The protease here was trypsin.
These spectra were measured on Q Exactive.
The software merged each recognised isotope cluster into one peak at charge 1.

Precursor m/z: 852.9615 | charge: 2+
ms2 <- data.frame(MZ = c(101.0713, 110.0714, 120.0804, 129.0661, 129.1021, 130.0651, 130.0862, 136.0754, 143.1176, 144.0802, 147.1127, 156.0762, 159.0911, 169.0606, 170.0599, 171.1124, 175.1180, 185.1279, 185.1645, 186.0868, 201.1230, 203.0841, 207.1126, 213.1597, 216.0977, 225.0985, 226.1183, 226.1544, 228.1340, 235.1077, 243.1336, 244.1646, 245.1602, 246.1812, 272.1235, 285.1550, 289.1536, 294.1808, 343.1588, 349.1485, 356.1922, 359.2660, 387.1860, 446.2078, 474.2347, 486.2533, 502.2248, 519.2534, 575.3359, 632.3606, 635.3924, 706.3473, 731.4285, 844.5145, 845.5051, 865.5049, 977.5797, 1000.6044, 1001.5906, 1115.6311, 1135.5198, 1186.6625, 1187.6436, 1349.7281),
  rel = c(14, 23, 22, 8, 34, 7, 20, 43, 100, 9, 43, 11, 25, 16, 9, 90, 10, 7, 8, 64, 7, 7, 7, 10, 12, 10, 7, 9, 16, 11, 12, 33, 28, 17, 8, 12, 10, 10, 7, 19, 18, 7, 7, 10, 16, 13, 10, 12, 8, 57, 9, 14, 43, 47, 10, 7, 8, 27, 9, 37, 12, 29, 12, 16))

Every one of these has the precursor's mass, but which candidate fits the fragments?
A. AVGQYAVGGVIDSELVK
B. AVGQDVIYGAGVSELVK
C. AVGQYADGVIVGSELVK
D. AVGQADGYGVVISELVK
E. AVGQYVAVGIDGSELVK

C, that is, AVGQYADGVIVGSELVK.

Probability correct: 0.99
Interpreted peaks:
| m/z | ion |
|---|---|
| 147.11 | y1 |
| 246.18 | y2 |
| 359.27 | y3 |
| 575.34 | y5 |
| 632.36 | y6 |
| 731.43 | y7 |
| 844.51 | y8 |
| 1000.60 | y10 |
| 1115.63 | y11 |
| 1186.66 | y12 |
| 1349.73 | y13 |
| 171.11 | b2 |
| 228.13 | b3 |
| 356.19 | b4 |
| 519.25 | b5 |
| 129.10 | y1-18 |
| 130.09 | y1-17 |
| 502.22 | b5-17 |
| 143.12 | a2 |
| 185.16 | internal VI-28 |
| 186.09 | internal GQ |
| 207.11 | internal YA-28 |
| 213.16 | internal VI |
| 235.11 | internal YA |
| 243.13 | internal EL |
| 272.12 | internal DGV |
| 285.16 | internal VGQ |
| 343.16 | internal ADGV |
| 349.15 | internal GQY |
| 387.19 | internal GSEL |
| 101.07 | imm Q |
| 136.08 | imm Y |